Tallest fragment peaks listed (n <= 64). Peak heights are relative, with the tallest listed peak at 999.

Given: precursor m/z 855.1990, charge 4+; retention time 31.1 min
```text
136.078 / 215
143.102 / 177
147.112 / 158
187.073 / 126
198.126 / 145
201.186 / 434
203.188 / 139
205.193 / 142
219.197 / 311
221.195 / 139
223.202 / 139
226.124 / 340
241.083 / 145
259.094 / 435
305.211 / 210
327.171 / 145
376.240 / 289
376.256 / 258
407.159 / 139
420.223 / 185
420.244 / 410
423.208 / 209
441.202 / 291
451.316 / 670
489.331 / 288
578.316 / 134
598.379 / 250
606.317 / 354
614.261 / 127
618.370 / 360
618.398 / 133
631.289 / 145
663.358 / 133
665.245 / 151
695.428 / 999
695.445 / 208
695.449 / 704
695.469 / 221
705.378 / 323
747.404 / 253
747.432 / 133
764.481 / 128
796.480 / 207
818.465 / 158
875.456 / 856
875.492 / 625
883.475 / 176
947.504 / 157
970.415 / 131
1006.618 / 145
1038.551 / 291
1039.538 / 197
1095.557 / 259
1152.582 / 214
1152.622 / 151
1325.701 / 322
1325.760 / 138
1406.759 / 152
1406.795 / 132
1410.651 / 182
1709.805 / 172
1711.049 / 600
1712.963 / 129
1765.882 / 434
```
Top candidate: (+304.21)-ALEEQYGGEEELPQTNPGFNNTPFK(+304.21) (confident)
Formula: C138[13C]14H229N37[15N]2O50
Mass error: +20.0 ppm
Intensity explained: 35%
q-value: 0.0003
Stretches of unproven order: E11-L12, P13-N16, P17-N21
Marked peaks:
136.078 Y immonium
305.211 whole tag
376.256 b1
451.316 y1
489.331 b2
598.379 y2
606.317 y8-NH3(2+)
618.370 b3
663.358 y9(2+)
695.445 y3
747.432 b4
796.480 y4
875.492 b5
883.475 y13(2+)
1038.551 b6
1095.557 b7
1152.582 b8
1325.701 y9
1410.651 b10
1765.882 y13

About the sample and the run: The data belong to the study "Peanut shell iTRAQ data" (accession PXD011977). Taxonomy: Arachis hypogaea. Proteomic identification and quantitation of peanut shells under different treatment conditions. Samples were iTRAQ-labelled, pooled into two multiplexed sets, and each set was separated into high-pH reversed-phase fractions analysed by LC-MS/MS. The sample: run type: fraction series; material: shell; extract: high-pH reversed-phase peptide fraction; itraq channels: mixed treatment conditions. The digestion used trypsin. Instrument = TripleTOF 5600.